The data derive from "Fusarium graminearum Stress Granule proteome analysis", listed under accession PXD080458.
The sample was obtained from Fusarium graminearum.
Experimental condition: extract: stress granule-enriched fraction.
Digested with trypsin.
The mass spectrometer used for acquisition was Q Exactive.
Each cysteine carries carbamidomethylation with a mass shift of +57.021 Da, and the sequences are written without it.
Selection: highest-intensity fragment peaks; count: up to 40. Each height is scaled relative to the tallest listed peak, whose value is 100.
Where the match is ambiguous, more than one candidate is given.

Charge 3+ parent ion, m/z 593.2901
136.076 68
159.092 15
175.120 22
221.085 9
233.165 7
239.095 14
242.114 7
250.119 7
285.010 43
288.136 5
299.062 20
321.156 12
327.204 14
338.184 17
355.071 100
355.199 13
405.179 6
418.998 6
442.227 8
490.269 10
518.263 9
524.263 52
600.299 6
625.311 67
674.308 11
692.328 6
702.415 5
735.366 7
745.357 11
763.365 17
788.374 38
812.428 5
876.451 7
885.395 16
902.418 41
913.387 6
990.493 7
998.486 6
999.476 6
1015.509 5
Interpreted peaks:
m/z 175.120: y1 +R
m/z 338.184: y2 +Y
m/z 524.263: y3 +W
m/z 625.311: y4 +T
m/z 788.374: y5 +Y
m/z 902.418: y6 +N
m/z 1015.509: y7 +L
m/z 405.179: b4
m/z 518.263: b5 +I
m/z 692.328: b7 +SS
m/z 763.365: b8 +A
m/z 876.451: b9 +L
m/z 990.493: b10 +N
m/z 321.156: y2-NH3
m/z 885.395: y6-NH3
m/z 998.486: y7-NH3
m/z 745.357: b8-H2O
m/z 490.269: a5
m/z 735.366: a8
m/z 242.114: internal PSG
m/z 288.136: internal TW
m/z 355.199: internal PSGI
m/z 136.076: Y immonium
m/z 159.092: W immonium
Putative IDs:
* YPSGISSALNYTWYR: 0.99
Monoisotopic mass: 1776.8471 Da | Matched intensity: 63% | Protein match: Tim44-like domain-containing protein (FUG_LOCUS251709, A0A2H3H7L6) | Protein's organism: Gibberella zeae | Observed mass: 1776.848 Da